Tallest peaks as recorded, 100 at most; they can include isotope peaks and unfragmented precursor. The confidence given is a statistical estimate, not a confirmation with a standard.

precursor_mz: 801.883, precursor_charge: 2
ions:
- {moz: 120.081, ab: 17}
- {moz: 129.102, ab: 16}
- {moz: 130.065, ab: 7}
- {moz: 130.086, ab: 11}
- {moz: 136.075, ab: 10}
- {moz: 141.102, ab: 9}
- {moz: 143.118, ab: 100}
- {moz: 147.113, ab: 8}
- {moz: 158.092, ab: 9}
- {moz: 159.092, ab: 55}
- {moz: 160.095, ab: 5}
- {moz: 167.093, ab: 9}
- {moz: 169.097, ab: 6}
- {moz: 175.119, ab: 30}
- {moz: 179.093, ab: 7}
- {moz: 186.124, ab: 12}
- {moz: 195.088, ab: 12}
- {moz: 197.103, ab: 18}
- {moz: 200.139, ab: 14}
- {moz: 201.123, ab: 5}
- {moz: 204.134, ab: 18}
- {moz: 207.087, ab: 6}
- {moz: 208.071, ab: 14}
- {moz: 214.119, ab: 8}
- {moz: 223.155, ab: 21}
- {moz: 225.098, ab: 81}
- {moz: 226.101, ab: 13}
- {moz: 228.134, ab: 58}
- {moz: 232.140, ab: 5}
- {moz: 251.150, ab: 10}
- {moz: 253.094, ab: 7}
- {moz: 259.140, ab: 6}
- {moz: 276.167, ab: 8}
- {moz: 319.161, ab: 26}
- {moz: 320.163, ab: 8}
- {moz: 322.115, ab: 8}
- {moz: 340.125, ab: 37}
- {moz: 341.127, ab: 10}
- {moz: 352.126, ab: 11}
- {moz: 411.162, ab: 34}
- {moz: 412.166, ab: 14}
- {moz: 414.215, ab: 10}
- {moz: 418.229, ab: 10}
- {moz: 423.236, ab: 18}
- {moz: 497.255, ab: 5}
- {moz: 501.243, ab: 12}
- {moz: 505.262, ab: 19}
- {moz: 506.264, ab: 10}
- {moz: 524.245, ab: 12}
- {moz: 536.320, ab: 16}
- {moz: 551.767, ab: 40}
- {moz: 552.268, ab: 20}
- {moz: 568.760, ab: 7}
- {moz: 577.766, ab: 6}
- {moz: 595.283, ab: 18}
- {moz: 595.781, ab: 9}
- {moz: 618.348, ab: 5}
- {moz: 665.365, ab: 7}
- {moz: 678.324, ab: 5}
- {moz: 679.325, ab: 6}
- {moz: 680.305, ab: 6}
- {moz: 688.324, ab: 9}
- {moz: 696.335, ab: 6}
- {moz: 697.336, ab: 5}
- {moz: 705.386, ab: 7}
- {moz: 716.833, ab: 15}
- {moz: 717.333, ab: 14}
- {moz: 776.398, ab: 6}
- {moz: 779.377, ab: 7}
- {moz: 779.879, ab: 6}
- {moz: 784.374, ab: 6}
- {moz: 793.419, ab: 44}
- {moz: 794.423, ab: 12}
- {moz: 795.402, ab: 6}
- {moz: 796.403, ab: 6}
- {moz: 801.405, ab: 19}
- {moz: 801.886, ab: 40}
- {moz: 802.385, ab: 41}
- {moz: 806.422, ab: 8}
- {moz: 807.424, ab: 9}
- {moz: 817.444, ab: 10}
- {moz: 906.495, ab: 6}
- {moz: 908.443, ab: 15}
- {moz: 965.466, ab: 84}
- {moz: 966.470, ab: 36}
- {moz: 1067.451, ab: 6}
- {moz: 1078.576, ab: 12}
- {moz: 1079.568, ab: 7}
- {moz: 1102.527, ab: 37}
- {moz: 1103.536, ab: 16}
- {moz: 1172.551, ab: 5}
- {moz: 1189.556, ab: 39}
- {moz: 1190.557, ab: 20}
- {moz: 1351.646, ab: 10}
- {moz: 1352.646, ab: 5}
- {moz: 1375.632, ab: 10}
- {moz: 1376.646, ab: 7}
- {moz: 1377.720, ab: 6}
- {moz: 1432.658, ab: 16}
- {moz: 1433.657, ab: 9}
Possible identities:
#1 (+57.02)-LGWSHGDQEIFTR	strong, 90%
PTMs: carbamidomethylation on the N-terminus
Theoretical neutral mass: 1601.7587 Da
Share of listed intensity explained: 66%
Bond coverage: 12 of 12
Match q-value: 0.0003
Protein match: Glutamate--tRNA ligase (gltX, Q8XBN2)
Protein positions: 267-279
Protein's organism: Escherichia coli
Precursor neutral mass: 1601.751 Da
Stretches of unproven order: none
Interpreted peaks:
143.118  a1
965.466  y8
225.098  int SH
228.134  b2
159.092  imm W
793.419  y6
802.385  precursor++ M+1
801.886  precursor++
551.767  y9++
1189.556  y10
1102.527  y9
966.470  y8 M+1
175.119  y1
1190.557  y10 M+1
552.268  y9++ M+1
595.283  y10++
423.236  y3
197.103  int SH-CO
120.081  imm F
536.320  y4
1103.536  y9 M+1
1432.658  y12
716.833  y12++
908.443  y7
200.139  a2
717.333  y12++ M+1
226.101  int SH M+1
195.088  int HG
794.423  y6 M+1
501.243  b4
1375.632  y11
414.215  b3
167.093  int HG-CO
595.781  y10++ M+1
688.324  y11++
1433.657  y12 M+1
158.092  y1-NH3
276.167  y2
665.365  y5
1376.646  y11 M+1
679.325  y11-H2O++
207.087  int SH-H2O
1067.451  b9
776.398  y6-NH3
259.140  y2-NH3
160.095  imm W M+1

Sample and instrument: Organism of origin: Escherichia coli. Proteins were cut into peptides with trypsin. These are HCD spectra acquired on Q Exactive.